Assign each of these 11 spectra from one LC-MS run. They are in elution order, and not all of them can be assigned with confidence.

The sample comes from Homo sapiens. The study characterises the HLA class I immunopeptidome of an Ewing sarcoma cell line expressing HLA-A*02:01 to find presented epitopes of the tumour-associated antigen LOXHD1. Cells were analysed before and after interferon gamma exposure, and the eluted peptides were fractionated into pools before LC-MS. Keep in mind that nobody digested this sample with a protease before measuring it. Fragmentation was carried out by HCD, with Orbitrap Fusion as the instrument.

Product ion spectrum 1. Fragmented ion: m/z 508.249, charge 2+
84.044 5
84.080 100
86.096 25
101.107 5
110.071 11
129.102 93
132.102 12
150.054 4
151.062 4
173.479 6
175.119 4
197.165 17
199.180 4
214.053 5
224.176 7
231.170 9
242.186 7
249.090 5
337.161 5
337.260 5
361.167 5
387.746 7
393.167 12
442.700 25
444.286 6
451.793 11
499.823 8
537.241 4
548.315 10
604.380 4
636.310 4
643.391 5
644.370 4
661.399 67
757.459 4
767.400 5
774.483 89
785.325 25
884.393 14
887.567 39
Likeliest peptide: TM(+15.99)AQHAEVL, highly likely
Matched peaks: 132.10 y1; 231.17 y2; 767.40 y7; 249.09 b2; 785.33 b7; 393.17 b7²⁺; 884.39 b8; 442.70 b8²⁺; 337.16 int AQH; 84.04 Imm-E-H2O; 86.10 Imm-L/I; 110.07 Imm-H

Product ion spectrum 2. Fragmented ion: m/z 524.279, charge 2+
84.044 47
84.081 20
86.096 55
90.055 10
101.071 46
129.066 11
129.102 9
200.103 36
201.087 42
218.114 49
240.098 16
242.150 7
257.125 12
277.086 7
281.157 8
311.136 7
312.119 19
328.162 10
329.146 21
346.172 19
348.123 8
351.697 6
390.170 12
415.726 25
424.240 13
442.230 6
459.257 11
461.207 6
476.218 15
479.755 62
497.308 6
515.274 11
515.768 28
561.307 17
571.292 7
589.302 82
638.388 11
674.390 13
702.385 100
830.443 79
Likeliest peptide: KAM(+15.99)EIIQQA, almost certain
Matched peaks: 90.06 y1; 218.11 y2; 346.17 y3; 459.26 y4; 476.22 b4; 589.30 b5; 702.39 b6; 351.70 b6²⁺; 830.44 b7; 415.73 b7²⁺; 479.76 b8²⁺; 200.10 y2-H2O; 201.09 y2-NH3; 328.16 y3-H2O; 329.15 y3-NH3; 442.23 y4-NH3; 571.29 b5-H2O; 638.39 b6-CH4SO; 561.31 a5; 674.39 a6; 515.27 p-H2O²⁺; 515.77 p-NH3²⁺; 242.15 int IQ; 257.13 int QQ; 277.09 int M(+15.99)E; 348.12 int AM(+15.99)E; 390.17 int M(+15.99)EI; 461.21 int AM(+15.99)EI; 84.04 Imm-E-H2O; 84.08 Imm-K-NH3; 86.10 Imm-L/I; 101.07 Imm-Q

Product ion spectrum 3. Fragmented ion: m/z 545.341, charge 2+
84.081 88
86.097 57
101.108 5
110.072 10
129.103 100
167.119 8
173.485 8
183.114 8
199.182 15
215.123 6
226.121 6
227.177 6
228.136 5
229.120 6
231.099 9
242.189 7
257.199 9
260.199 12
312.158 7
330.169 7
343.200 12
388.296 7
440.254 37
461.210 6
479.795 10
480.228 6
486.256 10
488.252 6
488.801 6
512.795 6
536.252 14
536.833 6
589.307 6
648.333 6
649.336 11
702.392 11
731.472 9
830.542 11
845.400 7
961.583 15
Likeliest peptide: KMVTEIKKI, almost certain
Matched peaks: 260.20 y2; 388.30 y3; 731.47 y6; 830.54 y7; 961.58 y8; 589.31 b5; 702.39 b6; 479.80 b8²⁺; 242.19 y2-H2O; 101.11 a1; 536.83 p-NH3²⁺; 312.16 int VTE-H2O; 330.17 int VTE; 461.21 int MVTE; 84.08 Imm-K-NH3; 86.10 Imm-L/I

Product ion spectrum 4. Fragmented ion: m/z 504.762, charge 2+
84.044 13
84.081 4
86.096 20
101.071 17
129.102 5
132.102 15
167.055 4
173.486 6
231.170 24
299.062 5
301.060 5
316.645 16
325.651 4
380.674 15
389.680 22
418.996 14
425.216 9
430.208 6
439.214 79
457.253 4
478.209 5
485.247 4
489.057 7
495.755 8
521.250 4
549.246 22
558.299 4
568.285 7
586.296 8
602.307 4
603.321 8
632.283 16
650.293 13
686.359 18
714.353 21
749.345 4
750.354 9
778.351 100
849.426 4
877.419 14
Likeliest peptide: RM(+15.99)SSATQVL, almost certain
Matched peaks: 132.10 y1; 231.17 y2; 478.21 b4; 549.25 b5; 650.29 b6; 325.65 b6²⁺; 778.35 b7; 389.68 b7²⁺; 877.42 b8; 439.21 b8²⁺; 485.25 b5-CH4SO; 586.30 b6-CH4SO; 632.28 b6-H2O; 316.65 b6-H2O²⁺; 714.35 b7-CH4SO; 380.67 b7-H2O²⁺; 430.21 b8-H2O²⁺; 521.25 a5; 750.35 a7; 849.43 a8; 495.76 p-H2O²⁺; 84.04 Imm-Q-NH3; 86.10 Imm-L/I; 101.07 Imm-Q

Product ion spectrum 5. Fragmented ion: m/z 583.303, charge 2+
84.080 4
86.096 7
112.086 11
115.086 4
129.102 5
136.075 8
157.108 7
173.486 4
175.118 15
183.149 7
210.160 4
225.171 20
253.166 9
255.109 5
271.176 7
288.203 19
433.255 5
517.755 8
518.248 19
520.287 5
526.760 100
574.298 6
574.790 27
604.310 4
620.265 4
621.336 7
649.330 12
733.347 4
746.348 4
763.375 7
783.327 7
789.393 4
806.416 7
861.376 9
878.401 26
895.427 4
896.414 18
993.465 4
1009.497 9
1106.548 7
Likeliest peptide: none found

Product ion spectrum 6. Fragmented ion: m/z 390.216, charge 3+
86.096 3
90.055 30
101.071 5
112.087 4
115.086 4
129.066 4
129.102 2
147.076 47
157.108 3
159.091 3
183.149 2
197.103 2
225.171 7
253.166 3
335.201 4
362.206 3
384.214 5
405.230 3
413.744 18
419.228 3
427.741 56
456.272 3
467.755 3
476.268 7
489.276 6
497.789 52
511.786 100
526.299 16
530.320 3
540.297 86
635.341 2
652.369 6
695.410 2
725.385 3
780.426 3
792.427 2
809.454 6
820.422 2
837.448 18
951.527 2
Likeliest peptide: RLWGRAGGPAGA, almost certain
Matched peaks: 90.06 y1; 147.08 y2; 456.27 b3; 335.20 b5²⁺; 427.74 b8²⁺; 951.53 b9; 476.27 b9²⁺; 511.79 b10²⁺; 540.30 b11²⁺; 129.07 y2-H2O; 253.17 b2-NH3; 652.37 b5-NH3; 362.21 b6-NH3²⁺; 780.43 b7-NH3; 837.45 b8-NH3; 419.23 b8-NH3²⁺; 467.76 b9-NH3²⁺; 384.21 p-H2O³⁺; 86.10 Imm-L/I; 112.09 Imm-R-NH3; 159.09 Imm-W

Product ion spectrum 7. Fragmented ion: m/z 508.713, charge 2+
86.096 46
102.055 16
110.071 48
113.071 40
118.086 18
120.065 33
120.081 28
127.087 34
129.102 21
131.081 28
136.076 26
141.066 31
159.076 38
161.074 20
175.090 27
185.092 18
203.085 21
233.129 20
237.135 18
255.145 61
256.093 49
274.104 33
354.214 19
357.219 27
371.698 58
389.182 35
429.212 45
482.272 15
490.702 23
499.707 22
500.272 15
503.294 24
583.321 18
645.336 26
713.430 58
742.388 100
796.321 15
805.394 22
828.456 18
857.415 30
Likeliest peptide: AMFNGGM(+15.99)ATT, highly likely
Matched peaks: 120.07 y1; 203.09 b2; 796.32 b8; 102.06 y1-H2O; 175.09 a2; 499.71 p-H2O²⁺; 120.08 Imm-F
Another precursor seems to contribute: ASDPYQVHV, 2+, precursor 508.25. Ions: 118.09 y1; 159.08 b2; 255.15 y2; 274.10 b3; 354.21 y3; 482.27 y4; 645.34 y5; 742.39 y6; 857.42 y7

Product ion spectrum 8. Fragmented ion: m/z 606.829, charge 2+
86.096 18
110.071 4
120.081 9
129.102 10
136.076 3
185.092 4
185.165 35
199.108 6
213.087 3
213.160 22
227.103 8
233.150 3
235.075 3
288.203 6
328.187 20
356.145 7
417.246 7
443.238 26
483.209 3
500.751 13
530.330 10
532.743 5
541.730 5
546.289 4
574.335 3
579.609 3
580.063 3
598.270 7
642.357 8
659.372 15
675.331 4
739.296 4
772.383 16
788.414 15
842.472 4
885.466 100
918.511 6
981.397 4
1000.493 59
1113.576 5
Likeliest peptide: VLDPEELERL, almost certain
Matched peaks: 288.20 y2; 417.25 y3; 530.33 y4; 659.37 y5; 788.41 y6; 885.47 y7; 443.24 y7²⁺; 1000.49 y8; 500.75 y8²⁺; 1113.58 y9; 213.16 b2; 328.19 b3; 185.17 a2; 185.09 int DP-CO; 199.11 int PE-CO; 213.09 int DP; 227.10 int PE; 356.15 int PEE; 598.27 int PEELE; 86.10 Imm-L/I

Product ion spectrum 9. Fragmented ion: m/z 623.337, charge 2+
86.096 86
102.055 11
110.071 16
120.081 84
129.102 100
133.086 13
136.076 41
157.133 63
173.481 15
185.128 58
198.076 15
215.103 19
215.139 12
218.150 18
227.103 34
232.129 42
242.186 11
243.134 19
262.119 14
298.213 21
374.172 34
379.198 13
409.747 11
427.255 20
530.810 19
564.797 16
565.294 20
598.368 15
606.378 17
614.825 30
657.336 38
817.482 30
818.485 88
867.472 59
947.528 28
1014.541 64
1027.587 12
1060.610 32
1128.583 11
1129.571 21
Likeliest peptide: KIWNDPLFNV, almost certain
Matched peaks: 232.13 y2; 379.20 y3; 242.19 b2; 657.34 b5; 867.47 b7; 1014.54 b8; 1128.58 b9; 564.80 b9²⁺; 215.10 y2-NH3; 614.83 p-NH3²⁺; 86.10 Imm-L/I; 120.08 Imm-F; 565.29 b9²⁺ 13C

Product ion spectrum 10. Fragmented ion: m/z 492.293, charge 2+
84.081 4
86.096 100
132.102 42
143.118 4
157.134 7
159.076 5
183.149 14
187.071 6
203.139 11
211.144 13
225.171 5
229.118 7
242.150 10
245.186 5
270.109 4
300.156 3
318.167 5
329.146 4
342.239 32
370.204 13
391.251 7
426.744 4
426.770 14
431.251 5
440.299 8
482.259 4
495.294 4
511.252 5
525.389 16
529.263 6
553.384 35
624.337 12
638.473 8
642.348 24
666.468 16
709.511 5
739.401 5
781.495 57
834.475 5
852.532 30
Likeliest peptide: IQAESIPLI, almost certain
Matched peaks: 132.10 y1; 245.19 y2; 342.24 y3; 242.15 b2; 529.26 b5; 642.35 b6; 739.40 b7; 511.25 b5-H2O; 624.34 b6-H2O; 834.48 b8-H2O; 183.15 int IP-CO; 211.14 int IP; 329.15 int QAE; 86.10 Imm-L/I
Another precursor seems to contribute: RILGIIDAI, 2+, precursor 492.32. Ions: 203.14 y2; 318.17 y3; 431.25 y4; 440.30 b4; 553.38 b5; 666.47 b6; 781.50 b7; 852.53 b8

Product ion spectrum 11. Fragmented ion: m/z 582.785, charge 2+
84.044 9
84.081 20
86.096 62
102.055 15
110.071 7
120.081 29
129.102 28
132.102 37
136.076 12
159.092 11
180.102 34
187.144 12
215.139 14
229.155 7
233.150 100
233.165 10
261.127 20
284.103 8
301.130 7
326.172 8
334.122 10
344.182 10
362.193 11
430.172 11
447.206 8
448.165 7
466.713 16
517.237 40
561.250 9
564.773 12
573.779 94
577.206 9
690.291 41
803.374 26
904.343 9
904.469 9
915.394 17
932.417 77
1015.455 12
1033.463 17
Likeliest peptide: IM(+15.99)WNELETL, almost certain
Matched peaks: 132.10 y1; 233.15 y2; 362.19 y3; 261.13 b2; 447.21 b3; 561.25 b4; 690.29 b5; 803.37 b6; 932.42 b7; 1033.46 b8; 215.14 y2-H2O; 344.18 y3-H2O; 915.39 b7-NH3; 1015.46 b8-H2O; 573.78 p-H2O²⁺; 301.13 int WN; 334.12 int M(+15.99)W; 430.17 int WNE; 448.17 int M(+15.99)WN; 577.21 int M(+15.99)WNE; 84.04 Imm-E-H2O; 86.10 Imm-L/I; 102.06 Imm-E; 159.09 Imm-W